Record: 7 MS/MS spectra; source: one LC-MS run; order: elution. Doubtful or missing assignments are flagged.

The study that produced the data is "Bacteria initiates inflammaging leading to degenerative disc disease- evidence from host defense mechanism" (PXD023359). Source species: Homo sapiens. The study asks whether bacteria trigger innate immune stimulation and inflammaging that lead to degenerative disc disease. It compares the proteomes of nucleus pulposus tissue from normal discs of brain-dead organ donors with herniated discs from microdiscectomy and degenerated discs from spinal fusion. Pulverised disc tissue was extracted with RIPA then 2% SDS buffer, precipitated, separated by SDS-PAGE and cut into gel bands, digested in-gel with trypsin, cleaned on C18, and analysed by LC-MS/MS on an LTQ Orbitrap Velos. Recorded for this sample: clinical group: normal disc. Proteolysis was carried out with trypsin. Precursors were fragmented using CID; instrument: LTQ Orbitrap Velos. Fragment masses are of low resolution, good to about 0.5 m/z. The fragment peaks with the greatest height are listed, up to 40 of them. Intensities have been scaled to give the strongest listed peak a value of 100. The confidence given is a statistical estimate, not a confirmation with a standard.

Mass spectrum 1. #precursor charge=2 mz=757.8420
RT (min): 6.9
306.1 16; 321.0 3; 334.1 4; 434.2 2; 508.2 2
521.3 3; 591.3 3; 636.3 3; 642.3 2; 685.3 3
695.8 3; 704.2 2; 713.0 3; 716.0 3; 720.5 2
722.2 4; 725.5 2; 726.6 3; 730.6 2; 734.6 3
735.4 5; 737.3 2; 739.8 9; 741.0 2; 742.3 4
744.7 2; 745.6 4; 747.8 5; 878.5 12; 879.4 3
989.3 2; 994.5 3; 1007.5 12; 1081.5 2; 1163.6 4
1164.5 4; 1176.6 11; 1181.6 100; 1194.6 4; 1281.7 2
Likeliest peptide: (+57.02)-YIC(+71.04)ENQDSISSK 50%
Neutral mass: 1513.669 Da
Ions assigned:
306.1 16 <a(2)>; 321.0 3 <?>; 334.1 4 <b(2)>; 434.2 2 <y(4)>; 508.2 2 <b(3)>
521.3 3 <y(5)>; 591.3 3 <y(10)^2>; 636.3 3 <y(6)>; 642.3 2 <?>; 685.3 3 <?>
695.8 3 <?>; 704.2 2 <?>; 713.0 3 <?>; 716.0 3 <?>; 720.5 2 <?>
722.2 4 <?>; 725.5 2 <?>; 726.6 3 <?>; 730.6 2 <?>; 734.6 3 <?>
735.4 5 <?>; 737.3 2 <?>; 739.8 9 <?>; 741.0 2 <?>; 742.3 4 <?>
744.7 2 <?>; 745.6 4 <?>; 747.8 5 <?>; 878.5 12 <y(8)>; 879.4 3 <b(6)>
989.3 2 <?>; 994.5 3 <b(7)>; 1007.5 12 <y(9)>; 1081.5 2 <b(8)>; 1163.6 4 <y(10)-18>
1164.5 4 <y(10)-17>; 1176.6 11 <b(9)-18>; 1181.6 100 <y(10)>; 1194.6 4 <b(9)>; 1281.7 2 <b(10)>

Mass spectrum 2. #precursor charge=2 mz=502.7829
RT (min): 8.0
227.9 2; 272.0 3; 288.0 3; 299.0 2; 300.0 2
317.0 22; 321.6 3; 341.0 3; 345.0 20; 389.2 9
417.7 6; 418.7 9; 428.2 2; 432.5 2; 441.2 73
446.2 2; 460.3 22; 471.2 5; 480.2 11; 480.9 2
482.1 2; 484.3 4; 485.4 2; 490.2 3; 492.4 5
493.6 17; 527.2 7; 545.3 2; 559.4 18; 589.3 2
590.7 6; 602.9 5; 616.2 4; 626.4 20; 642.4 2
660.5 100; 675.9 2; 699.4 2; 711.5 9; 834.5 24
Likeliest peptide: (+57.02)-LC(+71.04)TVATLR 85%
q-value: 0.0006; Source protein: Albumin (ALB, P02768); Position in protein: 98-105; Neutral mass: 1003.551 Da; Residues whose order the peaks leave open: L7-R8
Ions assigned:
227.9 2 <?>; 272.0 3 <?>; 288.0 3 <y(2)>; 299.0 2 <?>; 300.0 2 <?>
317.0 22 <a(2)>; 321.6 3 <?>; 341.0 3 <?>; 345.0 20 <b(2)>; 389.2 9 <y(3)>
417.7 6 <y(7)^2>; 418.7 9 <?>; 428.2 2 <b(3)-18>; 432.5 2 <?>; 441.2 73 <?>
446.2 2 <b(3)>; 460.3 22 <y(4)>; 471.2 5 <?>; 480.2 11 <?>; 480.9 2 <?>
482.1 2 <?>; 484.3 4 <?>; 485.4 2 <?>; 490.2 3 <?>; 492.4 5 <?>
493.6 17 <parent-18^2>; 527.2 7 <b(4)-18>; 545.3 2 <b(4)>; 559.4 18 <y(5)>; 589.3 2 <?>
590.7 6 <?>; 602.9 5 <?>; 616.2 4 <b(5)>; 626.4 20 <?>; 642.4 2 <y(6)-18>
660.5 100 <y(6)>; 675.9 2 <?>; 699.4 2 <b(6)-18>; 711.5 9 <?>; 834.5 24 <y(7)>

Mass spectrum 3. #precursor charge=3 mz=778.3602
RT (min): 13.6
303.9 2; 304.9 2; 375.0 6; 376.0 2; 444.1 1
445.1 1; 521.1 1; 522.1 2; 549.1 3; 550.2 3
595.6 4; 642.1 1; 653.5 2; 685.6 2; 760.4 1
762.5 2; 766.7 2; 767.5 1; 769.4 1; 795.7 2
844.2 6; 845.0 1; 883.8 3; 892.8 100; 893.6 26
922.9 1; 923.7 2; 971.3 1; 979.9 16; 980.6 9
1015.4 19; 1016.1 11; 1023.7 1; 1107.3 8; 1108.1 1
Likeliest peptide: C(+71.04)EAC(+71.04)PPGYSGPTHQ(+0.98)GVGLAFAK 80%
Neutral mass: 2332.059 Da
Ions assigned:
303.9 2 <?>; 304.9 2 <?>; 375.0 6 <b(3)>; 376.0 2 <?>; 444.1 1 <?>
445.1 1 <?>; 521.1 1 <?>; 522.1 2 <?>; 549.1 3 <?>; 550.2 3 <?>
595.6 4 <y(18)^3>; 642.1 1 <?>; 653.5 2 <?>; 685.6 2 <?>; 760.4 1 <?>
762.5 2 <?>; 766.7 2 <?>; 767.5 1 <?>; 769.4 1 <?>; 795.7 2 <?>
844.2 6 <y(17)^2>; 845.0 1 <?>; 883.8 3 <?>; 892.8 100 <b(17)^2 or y(18)^2>; 893.6 26 <?>
922.9 1 <?>; 923.7 2 <?>; 971.3 1 <?>; 979.9 16 <y(19)^2>; 980.6 9 <?>
1015.4 19 <y(20)^2>; 1016.1 11 <?>; 1023.7 1 <?>; 1107.3 8 <b(10)>; 1108.1 1 <b(10) 13C>

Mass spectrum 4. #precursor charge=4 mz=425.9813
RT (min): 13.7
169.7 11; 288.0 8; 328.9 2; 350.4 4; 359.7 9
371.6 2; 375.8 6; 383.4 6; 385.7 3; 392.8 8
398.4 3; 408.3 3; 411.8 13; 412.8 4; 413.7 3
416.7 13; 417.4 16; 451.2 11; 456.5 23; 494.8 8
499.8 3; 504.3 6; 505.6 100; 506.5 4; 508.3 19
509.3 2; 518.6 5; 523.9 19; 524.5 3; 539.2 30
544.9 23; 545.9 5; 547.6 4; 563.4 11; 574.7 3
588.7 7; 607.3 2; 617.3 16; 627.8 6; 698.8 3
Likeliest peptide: WFLQ(+0.98)HRPQVGYIR 80%; else WFLQHRPQ(+0.98)VGYIR 5%
Neutral mass: 1699.896 Da
Ions assigned under the best match:
169.7 11 <?>; 288.0 8 <y(2)>; 328.9 2 <?>; 350.4 4 <?>; 359.7 9 <?>
371.6 2 <?>; 375.8 6 <?>; 383.4 6 <?>; 385.7 3 <?>; 392.8 8 <?>
398.4 3 <?>; 408.3 3 <?>; 411.8 13 <?>; 412.8 4 <?>; 413.7 3 <?>
416.7 13 <y(7)^2>; 417.4 16 <?>; 451.2 11 <y(3)>; 456.5 23 <?>; 494.8 8 <y(8)^2>
499.8 3 <?>; 504.3 6 <?>; 505.6 100 <y(12)^3>; 506.5 4 <?>; 508.3 19 <y(4)>
509.3 2 <y(4) 13C>; 518.6 5 <?>; 523.9 19 <?>; 524.5 3 <?>; 539.2 30 <b(8)-17^2 or b(8)-18^2>
544.9 23 <?>; 545.9 5 <?>; 547.6 4 <?>; 563.4 11 <y(9)^2>; 574.7 3 <?>
588.7 7 <?>; 607.3 2 <y(5)>; 617.3 16 <?>; 627.8 6 <y(10)^2>; 698.8 3 <?>

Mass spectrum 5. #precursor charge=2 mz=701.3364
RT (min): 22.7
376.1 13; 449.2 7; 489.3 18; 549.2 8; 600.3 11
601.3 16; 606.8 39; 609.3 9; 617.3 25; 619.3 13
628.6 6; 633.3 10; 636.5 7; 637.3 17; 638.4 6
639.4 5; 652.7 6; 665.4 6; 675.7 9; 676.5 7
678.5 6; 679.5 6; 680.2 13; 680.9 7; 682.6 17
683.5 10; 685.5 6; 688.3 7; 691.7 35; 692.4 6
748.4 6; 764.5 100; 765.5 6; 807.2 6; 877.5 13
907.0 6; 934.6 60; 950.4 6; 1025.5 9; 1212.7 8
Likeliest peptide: STDYGIFQINSR as its M+1 isotope 30%
Neutral mass: 1400.658 Da (M+1 peak)
Ions assigned:
376.1 13 <y(3)>; 449.2 7 <b(4)-18>; 489.3 18 <y(4)>; 549.2 8 <?>; 600.3 11 <y(5)-17>
601.3 16 <?>; 606.8 39 <y(10)^2>; 609.3 9 <a(6)>; 617.3 25 <y(5)>; 619.3 13 <b(6)-18>
628.6 6 <?>; 633.3 10 <?>; 636.5 7 <?>; 637.3 17 <b(6)>; 638.4 6 <b(6) 13C>
639.4 5 <?>; 652.7 6 <?>; 665.4 6 <?>; 675.7 9 <?>; 676.5 7 <?>
678.5 6 <?>; 679.5 6 <?>; 680.2 13 <?>; 680.9 7 <?>; 682.6 17 <?>
683.5 10 <?>; 685.5 6 <?>; 688.3 7 <?>; 691.7 35 <parent-18^2>; 692.4 6 <?>
748.4 6 <?>; 764.5 100 <y(6)>; 765.5 6 <y(6) 13C>; 807.2 6 <?>; 877.5 13 <y(7)>
907.0 6 <?>; 934.6 60 <y(8)>; 950.4 6 <?>; 1025.5 9 <b(9)>; 1212.7 8 <y(10)>

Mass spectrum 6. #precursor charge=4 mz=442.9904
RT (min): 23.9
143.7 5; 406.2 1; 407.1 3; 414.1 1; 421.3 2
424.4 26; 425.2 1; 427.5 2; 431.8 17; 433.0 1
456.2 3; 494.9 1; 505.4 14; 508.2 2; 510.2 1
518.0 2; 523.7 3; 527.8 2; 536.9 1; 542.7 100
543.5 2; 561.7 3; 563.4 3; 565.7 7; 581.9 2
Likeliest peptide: none found
Neutral mass: 1767.932 Da

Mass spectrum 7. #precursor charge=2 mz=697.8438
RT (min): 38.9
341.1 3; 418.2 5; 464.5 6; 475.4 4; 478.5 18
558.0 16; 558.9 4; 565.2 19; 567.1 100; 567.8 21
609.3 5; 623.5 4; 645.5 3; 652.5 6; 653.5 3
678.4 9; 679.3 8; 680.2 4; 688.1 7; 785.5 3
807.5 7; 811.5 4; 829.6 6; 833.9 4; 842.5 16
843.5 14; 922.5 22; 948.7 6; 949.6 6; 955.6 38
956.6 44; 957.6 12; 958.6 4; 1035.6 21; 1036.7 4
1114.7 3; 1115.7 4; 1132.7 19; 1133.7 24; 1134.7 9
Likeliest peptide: ASSIIDELFQDR as its M+1 isotope 30%
Neutral mass: 1393.673 Da (M+1 peak)
Ions assigned:
341.1 3 <?>; 418.2 5 <y(3)>; 464.5 6 <?>; 475.4 4 <?>; 478.5 18 <?>
558.0 16 <?>; 558.9 4 <?>; 565.2 19 <y(4)>; 567.1 100 <?>; 567.8 21 <?>
609.3 5 <?>; 623.5 4 <?>; 645.5 3 <?>; 652.5 6 <?>; 653.5 3 <?>
678.4 9 <y(5)>; 679.3 8 <?>; 680.2 4 <?>; 688.1 7 <?>; 785.5 3 <?>
807.5 7 <y(6)>; 811.5 4 <b(8)-18>; 829.6 6 <b(8)>; 833.9 4 <?>; 842.5 16 <?>
843.5 14 <?>; 922.5 22 <y(7)>; 948.7 6 <a(9)>; 949.6 6 <?>; 955.6 38 <?>
956.6 44 <?>; 957.6 12 <?>; 958.6 4 <?>; 1035.6 21 <y(8)>; 1036.7 4 <y(8) 13C>
1114.7 3 <?>; 1115.7 4 <?>; 1132.7 19 <?>; 1133.7 24 <?>; 1134.7 9 <?>